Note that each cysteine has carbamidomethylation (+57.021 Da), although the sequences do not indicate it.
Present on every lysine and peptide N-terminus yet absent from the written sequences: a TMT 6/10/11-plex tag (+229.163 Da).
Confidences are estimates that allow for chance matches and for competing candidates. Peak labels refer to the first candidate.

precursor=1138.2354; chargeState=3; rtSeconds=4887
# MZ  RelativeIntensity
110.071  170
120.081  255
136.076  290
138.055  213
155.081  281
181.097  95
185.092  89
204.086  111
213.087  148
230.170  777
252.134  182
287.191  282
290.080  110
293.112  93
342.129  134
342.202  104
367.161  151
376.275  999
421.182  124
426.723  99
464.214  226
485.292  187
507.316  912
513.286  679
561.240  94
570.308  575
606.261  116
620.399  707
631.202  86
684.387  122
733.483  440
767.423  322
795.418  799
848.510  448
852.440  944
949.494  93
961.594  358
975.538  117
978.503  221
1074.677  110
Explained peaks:
110.071	imm H
155.081	internal GP
185.092	internal PD-CO
213.087	internal PD
230.170	tag ion
287.191	b1
290.080	internal EC
342.129	internal PDE
342.202	internal ILD
376.275	y1
485.292	a3
507.316	y2
513.286	b3
570.308	b4
620.399	y3
631.202	internal PDECE
733.483	y4
767.423	a6
795.418	b6
848.510	y5
852.440	b7
949.494	b8
961.594	y6
1074.677	y7
Peptide candidates:
  GPEGPQGPP[+15.9949]GHQGPP[+15.9949]GPDECEILDIIMK | 25%
  anything else | 75%
Precursor neutral mass: 3411.684 Da

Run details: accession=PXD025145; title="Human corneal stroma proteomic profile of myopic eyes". Sample origin: Homo sapiens. Cross-sectional case-control study comparing the corneal stroma proteome of eyes with low versus high myopia, using lenticules removed during small incision lenticule extraction surgery. Nine eyes per group were pooled into three mixtures per group, labelled with TMT and analysed together in one multiplex split into fractions; key proteins were validated by PRM. Sample conditions: run type: fraction series; material: corneal stroma tissue (surgical lenticule); clinical group: myopia; tmt channels: low myopia (3 pools) and high myopia (3 pools); fraction: fraction 5. Proteolysis was carried out with trypsin. Spectra from Q Exactive, fragmentation method HCD.